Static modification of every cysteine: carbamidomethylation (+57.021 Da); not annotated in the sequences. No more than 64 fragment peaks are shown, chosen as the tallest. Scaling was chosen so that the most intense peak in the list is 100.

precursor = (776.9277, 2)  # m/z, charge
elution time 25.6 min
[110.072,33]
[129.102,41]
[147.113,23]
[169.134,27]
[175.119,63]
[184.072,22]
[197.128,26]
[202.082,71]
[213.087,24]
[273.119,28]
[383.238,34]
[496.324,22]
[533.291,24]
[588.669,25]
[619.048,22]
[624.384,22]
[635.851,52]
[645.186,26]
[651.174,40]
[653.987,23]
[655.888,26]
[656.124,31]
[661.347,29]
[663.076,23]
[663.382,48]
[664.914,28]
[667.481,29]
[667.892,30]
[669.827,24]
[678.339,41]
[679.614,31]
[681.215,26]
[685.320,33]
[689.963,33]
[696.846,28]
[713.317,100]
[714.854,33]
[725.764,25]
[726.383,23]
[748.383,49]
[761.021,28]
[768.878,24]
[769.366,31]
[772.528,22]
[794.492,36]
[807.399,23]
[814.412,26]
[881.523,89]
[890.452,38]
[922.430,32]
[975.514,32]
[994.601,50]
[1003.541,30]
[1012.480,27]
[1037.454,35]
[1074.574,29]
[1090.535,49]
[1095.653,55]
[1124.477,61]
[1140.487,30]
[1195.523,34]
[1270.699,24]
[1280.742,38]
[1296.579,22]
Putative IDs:
1. NSAGQTLSAVQLHVK | 99%
PTMs: none
Monoisotopic mass: 1551.8369 Da
Matched intensity: 26%
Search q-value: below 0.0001
Protein match: Obscurin-like protein 1 (OBSL1, O75147)
Position in protein: 323-337
Precursor neutral mass: 1551.841 Da
Peaks accounted for:
[110.072,33] [immonium H]
[129.102,41] [y1-18]
[147.113,23] [y1]
[169.134,27] [?]
[175.119,63] [?]
[184.072,22] [b2-18]
[197.128,26] [?]
[202.082,71] [b2]
[213.087,24] [?]
[273.119,28] [b3]
[383.238,34] [y3]
[496.324,22] [y4]
[533.291,24] [?]
[588.669,25] [?]
[619.048,22] [?]
[624.384,22] [y5]
[635.851,52] [?]
[645.186,26] [?]
[651.174,40] [?]
[653.987,23] [?]
[655.888,26] [?]
[656.124,31] [?]
[661.347,29] [?]
[663.076,23] [?]
[663.382,48] [?]
[664.914,28] [?]
[667.481,29] [?]
[667.892,30] [?]
[669.827,24] [?]
[678.339,41] [?]
[679.614,31] [?]
[681.215,26] [?]
[685.320,33] [?]
[689.963,33] [?]
[696.846,28] [?]
[713.317,100] [?]
[714.854,33] [?]
[725.764,25] [?]
[726.383,23] [?]
[748.383,49] [?]
[761.021,28] [?]
[768.878,24] [?]
[769.366,31] [?]
[772.528,22] [?]
[794.492,36] [y7]
[807.399,23] [?]
[814.412,26] [?]
[881.523,89] [y8]
[890.452,38] [?]
[922.430,32] [?]
[975.514,32] [?]
[994.601,50] [y9]
[1003.541,30] [?]
[1012.480,27] [?]
[1037.454,35] [?]
[1074.574,29] [?]
[1090.535,49] [?]
[1095.653,55] [y10]
[1124.477,61] [?]
[1140.487,30] [?]
[1195.523,34] [?]
[1270.699,24] [?]
[1280.742,38] [y12]
[1296.579,22] [?]

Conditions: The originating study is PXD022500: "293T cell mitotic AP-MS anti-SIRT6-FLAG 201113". Biological source: Homo sapiens. Experimental condition: strain: HEK293T; material: cells; treatment: paclitaxel (mitotic arrest); time: mitosis; medium: DMEM with 10% fetal bovine serum; extract: anti-FLAG immunoprecipitation, in-gel digest. Protease: trypsin. MS/MS on Q Exactive HF, fragmentation by HCD.